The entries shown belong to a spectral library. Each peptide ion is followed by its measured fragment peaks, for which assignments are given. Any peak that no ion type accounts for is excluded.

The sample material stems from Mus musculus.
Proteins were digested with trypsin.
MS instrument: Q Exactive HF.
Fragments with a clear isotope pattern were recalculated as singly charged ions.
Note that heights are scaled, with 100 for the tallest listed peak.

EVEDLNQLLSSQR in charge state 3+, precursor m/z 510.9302
158.092;6 y1-NH3
175.119;20 y1
201.123;30 a2
211.107;16 b2-H2O
216.096;3 int. SQ
227.066;7 int. ED-H2O
228.134;5 int. LN
229.120;12 b2
243.109;8 int. NQ
245.076;16 int. ED
286.151;6 y2-NH3
303.178;5 y2
340.150;7 b3-H2O
356.192;3 int. LNQ
358.161;4 b3
373.183;3 y3-NH3
390.209;14 y3
407.229;5 y7-H2O++
455.178;25 b4-H2O
460.216;4 y4-NH3
471.218;4 int. DLNQ
473.187;12 b4
477.241;87 y4
558.277;3 a5
568.260;5 b5-H2O
572.314;6 y5-H2O
573.302;5 y5-NH3
586.267;3 b5
590.325;100 y5
703.407;28 y6
828.372;4 b7
Confidence: confident

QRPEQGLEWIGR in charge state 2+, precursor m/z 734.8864
158.093;2 y1-NH3
159.091;5 imm(W)
175.118;5 y1
232.141;3 y2
267.158;2 b2-H2O
268.139;10 b2-NH3
285.166;8 b2
511.256;4 b4
531.303;7 y4
830.449;3 y7
938.473;8 b8
958.510;3 y8
1184.608;20 y10
1468.763;100 p
Confidence: confident